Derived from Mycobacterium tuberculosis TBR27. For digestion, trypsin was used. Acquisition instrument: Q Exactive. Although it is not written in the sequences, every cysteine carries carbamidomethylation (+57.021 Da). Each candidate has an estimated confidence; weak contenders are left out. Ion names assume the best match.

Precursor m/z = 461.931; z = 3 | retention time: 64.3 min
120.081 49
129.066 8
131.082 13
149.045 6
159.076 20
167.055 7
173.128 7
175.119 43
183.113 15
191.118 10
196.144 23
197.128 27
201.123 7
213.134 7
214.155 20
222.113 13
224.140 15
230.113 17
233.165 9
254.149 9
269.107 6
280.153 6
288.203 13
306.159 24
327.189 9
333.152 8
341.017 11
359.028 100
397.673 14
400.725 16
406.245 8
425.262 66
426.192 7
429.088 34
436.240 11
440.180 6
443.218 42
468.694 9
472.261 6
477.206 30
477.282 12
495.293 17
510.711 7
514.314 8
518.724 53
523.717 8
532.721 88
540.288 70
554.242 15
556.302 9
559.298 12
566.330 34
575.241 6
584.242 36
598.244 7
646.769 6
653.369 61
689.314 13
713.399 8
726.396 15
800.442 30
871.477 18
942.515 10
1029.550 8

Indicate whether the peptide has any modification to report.
No, none to report.

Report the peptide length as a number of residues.
It contains 12 residues.

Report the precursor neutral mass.
The m/z less the proton mass (1.00728), all multiplied by 3, is 1382.771 Da.

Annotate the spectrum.
y1 +R 175.119
y2 +L 288.203
y3 +H 425.262
y3++ 213.134
y4 +D 540.288
y5 +I 653.369
y5++ 327.189
y6 +F 800.442
y6++ 400.725
y7 +A 871.477
y7++ 436.240
y8 +A 942.515
y9 +S 1029.550
b2-H2O 224.140
b5-H2O 495.293
b6-H2O 566.330
b7-H2O 713.399
a2 214.155
int. SAA 230.113
imm(F) 120.081

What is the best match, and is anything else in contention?
QLLSAAFIDHLR (very strong)

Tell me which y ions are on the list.
y1, y2, y3, y4, y5, y6, y7, y8 and y9.